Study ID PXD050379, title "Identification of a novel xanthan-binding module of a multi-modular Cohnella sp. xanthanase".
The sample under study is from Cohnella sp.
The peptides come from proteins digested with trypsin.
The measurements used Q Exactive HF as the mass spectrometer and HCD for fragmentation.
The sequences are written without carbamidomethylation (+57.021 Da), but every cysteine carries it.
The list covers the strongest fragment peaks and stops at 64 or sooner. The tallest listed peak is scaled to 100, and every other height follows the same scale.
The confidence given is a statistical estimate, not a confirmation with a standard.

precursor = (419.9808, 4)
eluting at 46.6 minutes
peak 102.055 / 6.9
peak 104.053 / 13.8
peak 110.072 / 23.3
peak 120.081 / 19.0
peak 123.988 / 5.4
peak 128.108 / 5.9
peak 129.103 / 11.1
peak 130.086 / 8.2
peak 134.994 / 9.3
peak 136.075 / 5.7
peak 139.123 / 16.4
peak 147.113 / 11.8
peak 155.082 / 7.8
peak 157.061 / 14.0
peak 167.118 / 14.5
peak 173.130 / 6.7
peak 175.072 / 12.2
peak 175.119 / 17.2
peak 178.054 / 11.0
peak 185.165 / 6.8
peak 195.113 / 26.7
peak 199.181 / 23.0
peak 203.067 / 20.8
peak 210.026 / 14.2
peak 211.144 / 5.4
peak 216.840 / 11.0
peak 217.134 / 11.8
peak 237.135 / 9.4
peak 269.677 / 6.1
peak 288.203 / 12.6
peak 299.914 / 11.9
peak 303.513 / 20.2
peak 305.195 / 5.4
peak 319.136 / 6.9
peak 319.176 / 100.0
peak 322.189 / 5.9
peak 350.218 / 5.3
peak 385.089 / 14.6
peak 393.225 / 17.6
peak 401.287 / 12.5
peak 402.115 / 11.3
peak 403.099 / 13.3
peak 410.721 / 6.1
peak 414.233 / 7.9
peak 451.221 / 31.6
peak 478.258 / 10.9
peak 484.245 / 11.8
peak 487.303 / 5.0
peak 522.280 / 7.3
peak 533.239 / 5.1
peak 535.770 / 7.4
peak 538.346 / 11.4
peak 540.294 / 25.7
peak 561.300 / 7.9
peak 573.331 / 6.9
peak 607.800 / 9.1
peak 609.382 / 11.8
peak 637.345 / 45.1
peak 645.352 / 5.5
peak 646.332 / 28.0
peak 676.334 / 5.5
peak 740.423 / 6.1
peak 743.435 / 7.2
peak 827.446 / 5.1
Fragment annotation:
* 175.119 = y1 +R
* 288.203 = y2 +L
* 401.287 = y3 +L
* 538.346 = y4 +H
* 269.677 = y4++
* 609.382 = y5 +A
* 305.195 = y5++
* 740.423 = y6 +M
* 414.233 = y7++ +S
* 478.258 = y9++ +GA
* 319.176 = y9+++
* 535.770 = y10++ +D
* 607.800 = y12++ +GS
* 676.334 = y13++ +H
* 451.221 = y13+++
* 484.245 = y14+++ +V
* 199.181 = a2
* 322.189 = int AHL
* 350.218 = int LVH
* 104.053 = M immonium
* 110.072 = H immonium
Top candidate: LLVHGSDGASMAHLLR [0.99]
Elemental formula: C72H121N23O21S
Error: +6.7 ppm
Share of listed intensity explained: 39%
Bond coverage: 12 of 15
Measured neutral mass: 1675.894 Da
Stretches of unproven order: G5-S6, G8-A9